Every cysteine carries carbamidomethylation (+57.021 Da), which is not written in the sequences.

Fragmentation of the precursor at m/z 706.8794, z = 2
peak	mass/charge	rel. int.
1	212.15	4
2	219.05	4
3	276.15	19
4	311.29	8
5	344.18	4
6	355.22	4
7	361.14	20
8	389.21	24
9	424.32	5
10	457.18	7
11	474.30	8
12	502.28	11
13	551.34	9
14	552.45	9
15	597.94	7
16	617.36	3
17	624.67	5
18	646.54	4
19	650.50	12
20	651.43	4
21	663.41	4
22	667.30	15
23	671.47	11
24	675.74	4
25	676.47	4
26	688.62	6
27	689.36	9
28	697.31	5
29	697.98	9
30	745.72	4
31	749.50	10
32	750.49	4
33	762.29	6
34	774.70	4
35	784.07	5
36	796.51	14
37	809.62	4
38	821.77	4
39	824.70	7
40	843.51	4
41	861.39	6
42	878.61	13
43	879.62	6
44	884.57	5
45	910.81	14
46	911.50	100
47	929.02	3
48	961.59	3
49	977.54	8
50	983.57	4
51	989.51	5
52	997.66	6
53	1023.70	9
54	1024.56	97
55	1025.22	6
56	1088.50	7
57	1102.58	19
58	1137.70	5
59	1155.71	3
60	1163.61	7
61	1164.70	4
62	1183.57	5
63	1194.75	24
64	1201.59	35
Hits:
1. AFGLIDEDQIVGK[+8.0142] (99%)
Error: +0.3 ppm
Share of listed intensity explained: 63%
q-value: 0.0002
Order taken from the database: G12-K13
Peak assignments: 212.15 [y2] | 219.05 [b2] | 276.15 [b3] | 311.29 [y3] | 389.21 [b4] | 424.32 [y4] | 474.30 [a5] | 502.28 [b5] | 597.94 [y11^2+] | 617.36 [b6] | 667.30 [y6] | 671.47 [y12^2+] | 697.98 [p-H2O^2+] | 796.51 [y7] | 843.51 [b8-H2O] | 861.39 [b8] | 911.50 [y8] | 989.51 [b9] | 1024.56 [y9] | 1102.58 [b10] | 1137.70 [y10] | 1183.57 [b11-H2O] | 1194.75 [y11] | 1201.59 [b11]

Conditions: The biological source of the sample is Staphylococcus aureus subsp. aureus str. Newman. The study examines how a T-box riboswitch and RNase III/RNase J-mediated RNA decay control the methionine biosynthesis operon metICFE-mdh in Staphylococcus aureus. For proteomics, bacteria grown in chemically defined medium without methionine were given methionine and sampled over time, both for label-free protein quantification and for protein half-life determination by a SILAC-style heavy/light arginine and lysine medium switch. The protease used was trypsin. For these spectra the fragmentation method was CID. Expect fragment mass errors of up to 0.5 m/z.